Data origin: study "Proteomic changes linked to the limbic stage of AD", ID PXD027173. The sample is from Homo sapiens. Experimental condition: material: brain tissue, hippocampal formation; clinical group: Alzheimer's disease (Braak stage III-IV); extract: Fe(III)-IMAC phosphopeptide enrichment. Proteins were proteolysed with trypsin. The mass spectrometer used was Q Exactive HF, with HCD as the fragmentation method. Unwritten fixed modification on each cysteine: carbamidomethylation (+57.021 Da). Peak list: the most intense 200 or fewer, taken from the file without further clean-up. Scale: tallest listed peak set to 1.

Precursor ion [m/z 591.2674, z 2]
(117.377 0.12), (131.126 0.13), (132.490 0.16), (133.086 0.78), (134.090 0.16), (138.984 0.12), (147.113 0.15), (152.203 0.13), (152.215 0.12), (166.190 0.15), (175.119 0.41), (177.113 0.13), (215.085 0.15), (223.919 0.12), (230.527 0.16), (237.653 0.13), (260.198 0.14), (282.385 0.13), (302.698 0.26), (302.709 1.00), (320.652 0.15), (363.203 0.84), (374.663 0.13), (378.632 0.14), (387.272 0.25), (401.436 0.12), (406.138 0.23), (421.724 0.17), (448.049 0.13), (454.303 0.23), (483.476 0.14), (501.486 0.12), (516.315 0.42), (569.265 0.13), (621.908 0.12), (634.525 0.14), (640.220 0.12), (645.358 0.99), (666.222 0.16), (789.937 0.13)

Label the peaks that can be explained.
175.12 y1 +R, 387.27 y3 +LV, 516.32 y4 +E, 645.36 y5 +E, 406.14 b3 +(-17.03)-QIT(+79.97), 666.22 b5 +ME

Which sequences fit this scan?
1. (-17.03)-QIT(+79.97)MEELVR, probability 0.99

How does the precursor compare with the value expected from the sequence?
The theoretical value, m/z 591.2672, yields a relative error of +0.3 ppm.